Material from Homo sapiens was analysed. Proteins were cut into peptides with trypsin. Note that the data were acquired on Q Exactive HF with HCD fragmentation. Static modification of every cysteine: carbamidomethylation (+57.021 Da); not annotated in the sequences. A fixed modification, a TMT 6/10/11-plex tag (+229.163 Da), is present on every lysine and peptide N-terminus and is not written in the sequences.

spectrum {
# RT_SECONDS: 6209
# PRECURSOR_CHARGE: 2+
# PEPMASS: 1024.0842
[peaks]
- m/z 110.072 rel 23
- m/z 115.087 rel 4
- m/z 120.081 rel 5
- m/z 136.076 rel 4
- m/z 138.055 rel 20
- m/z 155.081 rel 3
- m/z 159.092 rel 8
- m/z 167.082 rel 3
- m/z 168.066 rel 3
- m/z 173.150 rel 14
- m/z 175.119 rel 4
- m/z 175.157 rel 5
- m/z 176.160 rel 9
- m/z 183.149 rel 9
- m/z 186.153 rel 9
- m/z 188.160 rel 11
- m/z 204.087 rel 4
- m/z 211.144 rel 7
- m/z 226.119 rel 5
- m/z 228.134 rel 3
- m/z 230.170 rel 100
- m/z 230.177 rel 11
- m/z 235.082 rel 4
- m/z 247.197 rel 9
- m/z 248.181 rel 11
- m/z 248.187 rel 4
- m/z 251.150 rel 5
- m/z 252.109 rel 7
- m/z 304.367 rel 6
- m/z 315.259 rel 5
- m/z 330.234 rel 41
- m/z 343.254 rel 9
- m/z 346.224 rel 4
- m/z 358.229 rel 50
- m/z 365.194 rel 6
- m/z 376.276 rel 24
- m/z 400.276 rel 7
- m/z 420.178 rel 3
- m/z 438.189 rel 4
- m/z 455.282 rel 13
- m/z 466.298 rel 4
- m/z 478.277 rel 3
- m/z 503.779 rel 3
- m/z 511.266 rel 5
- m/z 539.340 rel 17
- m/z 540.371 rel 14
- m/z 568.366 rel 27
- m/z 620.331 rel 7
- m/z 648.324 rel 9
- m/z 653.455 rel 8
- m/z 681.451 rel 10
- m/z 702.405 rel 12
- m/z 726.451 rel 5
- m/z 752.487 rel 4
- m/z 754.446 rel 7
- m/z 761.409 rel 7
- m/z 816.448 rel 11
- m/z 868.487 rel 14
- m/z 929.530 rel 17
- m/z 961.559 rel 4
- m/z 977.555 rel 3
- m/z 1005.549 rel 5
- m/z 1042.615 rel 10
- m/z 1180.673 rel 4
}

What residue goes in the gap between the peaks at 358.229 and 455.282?
The distance between the peaks is 97.053, which fits the residue mass of proline (P), 97.053.

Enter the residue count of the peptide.
The peptide is 12 residues long.

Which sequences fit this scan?
QPLWNHLLNYYK
Confidence in the match: high, 99%

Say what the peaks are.
110.07 -> imm. H, 136.08 -> imm. Y, 159.09 -> imm. W, 183.15 -> int PL-CO, 211.14 -> int PL, 228.13 -> int LN, 230.17 -> cleaved tag, 251.15 -> int HL, 252.11 -> int NH, 330.23 -> a1, 358.23 -> b1, 365.19 -> int NHL, 376.28 -> y1, 438.19 -> int WNH, 455.28 -> b2, 478.28 -> int NHLL, 511.27 -> int PLWN, 539.34 -> y2, 540.37 -> a3, 568.37 -> b3, 648.32 -> int PLWNH, 702.41 -> y3, 726.45 -> a4, 754.45 -> b4, 761.41 -> int PLWNHL, 816.45 -> y4, 868.49 -> b5, 929.53 -> y5, 977.56 -> a6, 1005.55 -> b6, 1042.62 -> y6

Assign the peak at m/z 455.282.
You are looking at b2 at m/z 455.282, which corresponds to the first 2 residues (QP), charge 1+.

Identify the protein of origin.
Regulator of nonsense transcripts 1 (UPF1, Q92900), residues 893 to 904.

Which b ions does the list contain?
b1, b2, b3, b4, b5 and b6.

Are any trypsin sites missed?
Missed cleavages: none.